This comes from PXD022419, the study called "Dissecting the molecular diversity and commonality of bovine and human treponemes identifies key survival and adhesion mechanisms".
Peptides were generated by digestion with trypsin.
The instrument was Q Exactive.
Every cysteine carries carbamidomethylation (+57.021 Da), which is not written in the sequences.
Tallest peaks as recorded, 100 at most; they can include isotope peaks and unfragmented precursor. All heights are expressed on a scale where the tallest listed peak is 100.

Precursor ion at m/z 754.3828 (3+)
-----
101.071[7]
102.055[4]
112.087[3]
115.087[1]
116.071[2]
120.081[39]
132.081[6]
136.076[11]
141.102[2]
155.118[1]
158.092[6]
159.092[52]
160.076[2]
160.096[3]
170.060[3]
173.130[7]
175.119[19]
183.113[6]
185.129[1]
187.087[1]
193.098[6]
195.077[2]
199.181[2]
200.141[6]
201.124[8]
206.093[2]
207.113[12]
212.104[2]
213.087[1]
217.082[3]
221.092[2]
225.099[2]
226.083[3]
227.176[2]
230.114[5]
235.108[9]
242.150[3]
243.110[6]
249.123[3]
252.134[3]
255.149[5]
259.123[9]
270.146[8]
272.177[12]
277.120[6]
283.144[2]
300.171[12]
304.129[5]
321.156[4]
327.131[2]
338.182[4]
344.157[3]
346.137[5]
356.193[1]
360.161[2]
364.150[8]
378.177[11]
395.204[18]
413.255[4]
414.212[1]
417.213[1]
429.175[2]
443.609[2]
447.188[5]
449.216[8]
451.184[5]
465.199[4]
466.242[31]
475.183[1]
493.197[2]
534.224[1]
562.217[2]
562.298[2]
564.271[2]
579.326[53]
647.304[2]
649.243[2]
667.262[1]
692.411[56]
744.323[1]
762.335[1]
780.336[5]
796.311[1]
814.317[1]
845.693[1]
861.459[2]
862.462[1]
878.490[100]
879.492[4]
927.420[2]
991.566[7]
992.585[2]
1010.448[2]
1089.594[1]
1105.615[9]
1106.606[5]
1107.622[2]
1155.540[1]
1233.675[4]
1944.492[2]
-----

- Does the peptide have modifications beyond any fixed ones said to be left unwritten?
  No.

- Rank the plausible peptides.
  ISSFETDFTQNIWLLAGYR
Conf.: 99%

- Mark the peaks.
  y(1) +R 175.12, y(2) +Y 338.18, y(3) +G 395.20, y(4) +A 466.24, y(5) +L 579.33, y(6) +L 692.41, y(7) +W 878.49, y(8) +I 991.57, y(9) +N 1105.62, y(10) +Q 1233.68, b(2) +IS 201.12, b(5) +SFE 564.27, b(7) +TD 780.34, b(8) +F 927.42, y(1)-NH3 158.09, y(2)-NH3 321.16, y(3)-NH3 378.18, y(4)-NH3 449.22, y(5)-NH3 562.30, y(7)-NH3 861.46, b(2)-H2O 183.11, b(3)-H2O 270.15, b(4)-H2O 417.21, b(6)-H2O 647.30, b(7)-H2O 762.34, b(9)-H2O 1010.45, a(2) 173.13, int(LA) 185.13, int(GY-CO) 193.10, int(LL-CO) 199.18, int(SF-CO) 207.11, int(TQ-H2O) 212.10, int(TD) 217.08, int(GY) 221.09, int(LL) 227.18, int(TQ) 230.11, int(SF) 235.11, int(LAG) 242.15, int(QN) 243.11, int(FT) 249.12, int(IW-CO) 272.18, int(FE) 277.12, int(IW) 300.17, int(TQN) 344.16, int(SFE-H2O) 346.14, int(QNI) 356.19, int(SFE) 364.15, int(IWL) 413.26, int(NIW) 414.21, int(SSFE) 451.18, int(SFET) 465.20, int(FETD) 493.20, imm Q 101.07, imm E 102.06, imm R-NH3 112.09, imm F 120.08, imm Y 136.08, imm W 159.09, imm W isotope 160.10, y(7)-NH3 isotope 862.46, y(7) isotope 879.49

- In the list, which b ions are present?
  b2, b5, b7 and b8.

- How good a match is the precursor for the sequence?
  The calculated m/z equals 754.3794; accordingly, the error equals +4.5 ppm.

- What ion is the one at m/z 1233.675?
  m/z 1233.675 is labelled y(10), which refers to the last 10 residues (QNIWLLAGYR), charge 1+.

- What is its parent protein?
  META domain-containing protein (FUT82_14240, A0A0B7GWS9, Treponema phagedenis), residues 35 to 53.